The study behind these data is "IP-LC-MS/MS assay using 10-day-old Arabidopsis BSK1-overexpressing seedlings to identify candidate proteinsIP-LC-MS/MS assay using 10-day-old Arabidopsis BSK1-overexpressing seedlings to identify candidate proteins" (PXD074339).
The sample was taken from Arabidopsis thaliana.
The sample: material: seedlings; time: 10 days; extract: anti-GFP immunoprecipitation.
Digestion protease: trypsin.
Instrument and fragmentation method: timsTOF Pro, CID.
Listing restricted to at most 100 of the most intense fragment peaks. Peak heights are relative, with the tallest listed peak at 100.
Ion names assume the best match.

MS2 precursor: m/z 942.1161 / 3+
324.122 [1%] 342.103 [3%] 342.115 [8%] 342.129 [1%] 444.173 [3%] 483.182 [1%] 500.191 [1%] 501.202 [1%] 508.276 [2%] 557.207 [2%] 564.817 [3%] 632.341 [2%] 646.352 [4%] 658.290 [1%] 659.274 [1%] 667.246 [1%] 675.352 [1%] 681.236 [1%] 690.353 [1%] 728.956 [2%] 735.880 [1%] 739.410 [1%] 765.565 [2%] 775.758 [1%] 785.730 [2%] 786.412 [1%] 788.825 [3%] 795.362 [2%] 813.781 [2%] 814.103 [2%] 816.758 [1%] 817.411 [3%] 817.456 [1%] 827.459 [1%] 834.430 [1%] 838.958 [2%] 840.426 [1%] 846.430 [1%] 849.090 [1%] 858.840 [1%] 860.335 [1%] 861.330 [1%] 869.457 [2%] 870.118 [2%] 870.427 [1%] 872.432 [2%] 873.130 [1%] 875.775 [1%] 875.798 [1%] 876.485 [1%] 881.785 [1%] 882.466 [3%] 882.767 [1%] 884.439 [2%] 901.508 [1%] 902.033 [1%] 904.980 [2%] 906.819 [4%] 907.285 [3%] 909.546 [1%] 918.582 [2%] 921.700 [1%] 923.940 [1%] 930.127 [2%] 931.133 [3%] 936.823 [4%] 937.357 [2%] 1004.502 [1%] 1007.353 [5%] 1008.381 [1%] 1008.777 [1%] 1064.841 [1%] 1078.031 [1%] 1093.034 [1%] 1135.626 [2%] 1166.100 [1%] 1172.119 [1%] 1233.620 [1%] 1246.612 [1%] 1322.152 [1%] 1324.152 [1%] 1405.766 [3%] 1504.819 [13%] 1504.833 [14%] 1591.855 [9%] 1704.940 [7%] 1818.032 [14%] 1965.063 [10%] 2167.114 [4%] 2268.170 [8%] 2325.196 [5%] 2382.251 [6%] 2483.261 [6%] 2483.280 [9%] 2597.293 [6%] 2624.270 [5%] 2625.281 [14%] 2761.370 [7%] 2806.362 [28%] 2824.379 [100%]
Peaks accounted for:
342.115 → y2
500.191 → y4
557.207 → y5
860.335 → y8
1007.353 → y9
2624.270 → y24
632.341 → b6
817.456 → b8
508.276 → b10++
564.817 → b11++
646.352 → b12++
1405.766 → b13
1504.819 → b14
1591.855 → b15
1704.940 → b16
1818.032 → b17
1965.063 → b18
2167.114 → b20
2268.170 → b21
2325.196 → b22
2382.251 → b23
2483.261 → b24
1322.152 → b25++
1246.612 → y23-NH3++
1233.620 → b24-NH3++
2625.281 → b25-H2O
2824.379 → precursor
Interpretation: TVDKSTGKPTLYNVSLIM(ox)SDTGGTC(cam)Y
Conf.: very strong, 99%
PTMs: oxidation on M18 and carbamidomethylation on C25 | Error: -1.5 ppm | Residues the ladder does not order: T1-V2, D3-T6, G7-K8, P9-T10, S19-D20